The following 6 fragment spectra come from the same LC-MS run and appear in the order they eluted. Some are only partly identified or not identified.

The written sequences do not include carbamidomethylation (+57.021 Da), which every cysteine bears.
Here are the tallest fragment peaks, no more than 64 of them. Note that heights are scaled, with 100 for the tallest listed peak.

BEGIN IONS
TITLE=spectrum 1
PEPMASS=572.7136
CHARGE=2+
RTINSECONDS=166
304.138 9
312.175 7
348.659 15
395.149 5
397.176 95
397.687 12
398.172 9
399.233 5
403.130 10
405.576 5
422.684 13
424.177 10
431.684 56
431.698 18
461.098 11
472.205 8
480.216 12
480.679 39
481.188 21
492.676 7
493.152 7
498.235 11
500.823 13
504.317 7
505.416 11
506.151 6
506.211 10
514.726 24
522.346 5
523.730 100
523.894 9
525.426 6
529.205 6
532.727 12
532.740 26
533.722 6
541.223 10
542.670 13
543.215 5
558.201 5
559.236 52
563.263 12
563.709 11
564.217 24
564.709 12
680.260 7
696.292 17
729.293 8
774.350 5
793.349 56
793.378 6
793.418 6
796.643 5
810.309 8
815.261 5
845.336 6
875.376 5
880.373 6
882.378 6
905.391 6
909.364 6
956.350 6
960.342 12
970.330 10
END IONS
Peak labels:
y2 312.175
y6++ 397.176
y7-H3PO4++ 431.684
y3 472.205
y8-H3PO4++ 480.216
y7++ 480.679
precursor-H3PO4++ 523.730
y8++ 529.205
y4-H2O 541.223
y4 559.236
precursor-H2O++ 563.709
y5 696.292
y6 793.349
b7-H2O 815.261
y7 960.342
b8 970.330
Potential peptides:
1) SPS(ph)PHSCHR (0.99)

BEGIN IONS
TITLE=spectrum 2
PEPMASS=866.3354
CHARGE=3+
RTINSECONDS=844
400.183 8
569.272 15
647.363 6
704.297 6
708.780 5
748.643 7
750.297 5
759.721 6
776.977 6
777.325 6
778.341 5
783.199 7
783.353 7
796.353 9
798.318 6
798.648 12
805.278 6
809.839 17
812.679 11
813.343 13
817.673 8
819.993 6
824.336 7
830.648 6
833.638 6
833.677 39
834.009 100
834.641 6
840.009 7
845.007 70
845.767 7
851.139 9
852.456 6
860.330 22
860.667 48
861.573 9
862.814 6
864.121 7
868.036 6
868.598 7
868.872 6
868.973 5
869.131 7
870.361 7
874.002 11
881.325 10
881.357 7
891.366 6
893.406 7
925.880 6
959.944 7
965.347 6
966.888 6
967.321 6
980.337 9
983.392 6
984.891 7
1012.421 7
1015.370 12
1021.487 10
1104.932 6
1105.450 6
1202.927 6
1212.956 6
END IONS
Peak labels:
y5 569.272
y21+++ 798.318
y21+++ isotope 798.648
b15++ 809.839
precursor-H3PO4+++ 833.677
precursor-H3PO4+++ isotope 834.009
precursor-CH4SO+++ 845.007
precursor-H2O+++ 860.330
precursor-NH3+++ 860.667
y14++ 881.357
b10 965.347
y16++ 983.392
y19++ 1104.932
b22-H2O++ 1202.927
Potential peptides:
1) M(ox)GPSGGEGM(ox)EPERRDS(ph)QDGSSYR (0.80)

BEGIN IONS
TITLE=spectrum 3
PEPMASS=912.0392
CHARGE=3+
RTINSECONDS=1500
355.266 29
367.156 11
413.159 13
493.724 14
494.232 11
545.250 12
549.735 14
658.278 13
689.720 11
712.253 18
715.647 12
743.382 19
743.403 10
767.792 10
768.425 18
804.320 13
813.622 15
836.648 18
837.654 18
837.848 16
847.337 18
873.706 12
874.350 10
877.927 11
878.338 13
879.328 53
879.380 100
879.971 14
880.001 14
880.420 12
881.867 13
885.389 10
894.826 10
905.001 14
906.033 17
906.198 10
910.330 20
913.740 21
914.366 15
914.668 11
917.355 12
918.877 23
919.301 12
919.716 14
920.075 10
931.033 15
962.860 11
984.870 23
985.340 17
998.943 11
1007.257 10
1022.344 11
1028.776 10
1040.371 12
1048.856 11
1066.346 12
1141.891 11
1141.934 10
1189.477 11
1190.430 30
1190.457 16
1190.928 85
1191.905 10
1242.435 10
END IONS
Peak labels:
b3 355.266
internal PGEE 413.159
y8++ 493.724
y9-NH3++ 549.735
y20+++ 836.648
precursor-H3PO4+++ 879.380
precursor-H2O+++ 906.033
y16++ 1048.856
y18++ 1141.891
y19++ 1190.430
y19++ isotope 1190.928
Potential peptides:
1) LLKPGEEPS(ph)EYT(ph)DEEDTKDHNK (0.15)
2) LLKPGEEPS(ph)EY(ph)TDEEDTKDHNK (0.15)
3) LLKPGEEPSEY(ph)TDEEDT(ph)KDHNK (0.10)
4) LLKPGEEPS(ph)EYTDEEDT(ph)KDHNK (0.10)

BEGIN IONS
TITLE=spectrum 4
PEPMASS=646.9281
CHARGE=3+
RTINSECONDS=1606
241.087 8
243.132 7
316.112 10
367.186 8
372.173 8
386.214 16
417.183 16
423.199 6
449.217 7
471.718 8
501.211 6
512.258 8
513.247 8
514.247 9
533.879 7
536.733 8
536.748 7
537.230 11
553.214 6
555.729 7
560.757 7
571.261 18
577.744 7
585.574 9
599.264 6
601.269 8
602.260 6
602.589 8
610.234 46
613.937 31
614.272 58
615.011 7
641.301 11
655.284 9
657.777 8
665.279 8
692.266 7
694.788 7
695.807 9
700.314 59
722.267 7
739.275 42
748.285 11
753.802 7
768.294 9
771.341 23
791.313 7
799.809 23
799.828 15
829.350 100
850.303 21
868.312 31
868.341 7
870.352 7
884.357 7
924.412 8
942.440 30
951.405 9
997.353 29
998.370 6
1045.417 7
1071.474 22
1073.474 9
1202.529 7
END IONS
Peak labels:
internal EL 243.132
internal GEE 316.112
internal EEL 372.173
y4 386.214
b8++ 471.718
y6-H3PO4 512.258
b4 514.247
y5 553.214
y10++ 555.729
b5 571.261
y6 610.234
precursor-H3PO4+++ 614.272
y7-H3PO4 641.301
b11++ 665.279
b6 700.314
y7 739.275
b13-H2O++ 768.294
b7 829.350
y8-H2O 850.303
y8 868.312
b8-H2O 924.412
b8 942.440
y9 997.353
b9 1071.474
Potential peptides:
1) RMEPGEELEEEGS(ph)PGGR (0.99)

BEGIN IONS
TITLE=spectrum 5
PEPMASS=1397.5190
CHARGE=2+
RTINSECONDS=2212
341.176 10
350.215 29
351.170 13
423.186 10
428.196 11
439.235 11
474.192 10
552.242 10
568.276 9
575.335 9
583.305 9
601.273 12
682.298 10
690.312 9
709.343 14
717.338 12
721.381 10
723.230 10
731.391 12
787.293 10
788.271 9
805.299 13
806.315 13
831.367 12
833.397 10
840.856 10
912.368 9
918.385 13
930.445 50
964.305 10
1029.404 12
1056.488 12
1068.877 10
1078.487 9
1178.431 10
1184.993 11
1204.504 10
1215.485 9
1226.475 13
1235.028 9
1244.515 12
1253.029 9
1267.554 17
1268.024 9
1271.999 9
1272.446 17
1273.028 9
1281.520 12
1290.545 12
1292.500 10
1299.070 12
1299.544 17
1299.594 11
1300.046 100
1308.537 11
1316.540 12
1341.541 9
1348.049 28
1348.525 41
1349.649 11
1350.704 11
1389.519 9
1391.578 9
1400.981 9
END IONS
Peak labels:
b3 350.215
y3 423.186
b5-H2O 583.305
b7 831.367
b14++ 840.856
b8 930.445
y20++ 1272.446
precursor-H3PO4++ 1348.525
Potential peptides:
1) HIVNHDDVFEESEELS(ph)S(ph)DEEM(ox)K (0.65)
2) HIVNHDDVFEES(ph)EELSS(ph)DEEM(ox)K (0.15)
3) HIVNHDDVFEES(ph)EELS(ph)SDEEM(ox)K (0.10)

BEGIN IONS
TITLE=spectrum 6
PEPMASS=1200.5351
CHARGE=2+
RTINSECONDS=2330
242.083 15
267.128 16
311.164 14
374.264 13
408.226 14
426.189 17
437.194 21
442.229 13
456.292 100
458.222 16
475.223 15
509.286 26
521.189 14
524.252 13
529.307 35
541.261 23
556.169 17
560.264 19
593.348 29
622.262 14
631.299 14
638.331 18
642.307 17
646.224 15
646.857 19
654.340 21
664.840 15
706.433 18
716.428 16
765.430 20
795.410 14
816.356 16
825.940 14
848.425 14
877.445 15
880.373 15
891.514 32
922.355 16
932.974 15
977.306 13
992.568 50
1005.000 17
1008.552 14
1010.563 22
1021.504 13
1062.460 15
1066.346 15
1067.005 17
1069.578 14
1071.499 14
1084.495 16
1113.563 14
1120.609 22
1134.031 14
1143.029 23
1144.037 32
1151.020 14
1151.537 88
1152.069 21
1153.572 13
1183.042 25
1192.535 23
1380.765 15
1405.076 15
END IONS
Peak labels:
b3 437.194
y4 456.292
y5 593.348
y6 706.433
y8 891.514
b8-H3PO4 922.355
y9 992.568
y18++ 1062.460
y10 1120.609
precursor-H3PO4++ 1151.537
y12 1380.765
Potential peptides:
1) YLCEGTES(ph)PYQTGQLHPAIR (0.80)
2) YLCEGT(ph)ESPYQTGQLHPAIR (0.05)

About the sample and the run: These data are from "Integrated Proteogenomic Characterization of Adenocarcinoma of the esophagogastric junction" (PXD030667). Organism(s): Homo sapiens. Digestion was done with trypsin. Spectra were acquired on autoflex.